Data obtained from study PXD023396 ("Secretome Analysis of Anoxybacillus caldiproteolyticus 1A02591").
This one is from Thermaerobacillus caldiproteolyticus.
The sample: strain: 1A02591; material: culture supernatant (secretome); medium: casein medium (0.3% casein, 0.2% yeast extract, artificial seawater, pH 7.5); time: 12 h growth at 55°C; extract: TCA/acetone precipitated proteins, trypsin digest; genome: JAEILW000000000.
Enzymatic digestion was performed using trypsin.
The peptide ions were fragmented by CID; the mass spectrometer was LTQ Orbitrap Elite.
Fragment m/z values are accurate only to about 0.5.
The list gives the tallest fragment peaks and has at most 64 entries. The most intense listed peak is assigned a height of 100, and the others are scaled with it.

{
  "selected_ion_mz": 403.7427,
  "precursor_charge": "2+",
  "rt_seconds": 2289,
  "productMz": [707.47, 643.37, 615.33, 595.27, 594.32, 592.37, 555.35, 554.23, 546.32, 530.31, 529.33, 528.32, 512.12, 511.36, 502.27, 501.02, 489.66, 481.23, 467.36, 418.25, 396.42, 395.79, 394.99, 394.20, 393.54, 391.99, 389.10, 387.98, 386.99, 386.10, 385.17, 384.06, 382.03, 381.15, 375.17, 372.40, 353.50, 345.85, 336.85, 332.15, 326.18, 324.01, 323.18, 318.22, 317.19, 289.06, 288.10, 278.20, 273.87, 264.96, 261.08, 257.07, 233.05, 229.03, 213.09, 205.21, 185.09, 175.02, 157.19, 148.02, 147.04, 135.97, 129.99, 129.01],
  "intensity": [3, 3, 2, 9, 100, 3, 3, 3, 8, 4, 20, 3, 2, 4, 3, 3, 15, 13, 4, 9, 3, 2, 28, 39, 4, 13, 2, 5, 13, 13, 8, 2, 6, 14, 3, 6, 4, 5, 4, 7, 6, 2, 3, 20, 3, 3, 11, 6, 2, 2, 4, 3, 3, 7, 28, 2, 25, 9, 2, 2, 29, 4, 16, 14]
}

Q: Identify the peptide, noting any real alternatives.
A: VIIYGNK [very strong]

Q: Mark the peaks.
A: 129.01: y1-H2O, 129.99: y1-NH3, 135.97: Imm-Y, 147.04: y1, 185.09: a2, 213.09: b2, 261.08: y2, 318.22: y3, 326.18: b3, 481.23: y4, 528.32: b5-H2O, 546.32: b5, 594.32: y5, 595.27: y5 M+1, 643.37: b6-NH3, 707.47: y6

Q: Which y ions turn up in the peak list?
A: y1, y2, y3, y4, y5 and y6.

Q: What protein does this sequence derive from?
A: Formyltetrahydrofolate deformylase (purU, A0A7V9Z888), residues 289 to 295.

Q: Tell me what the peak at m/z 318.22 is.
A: The peak at m/z 318.22 is the ion y3, which here means the last 3 residues (GNK), charge 1+.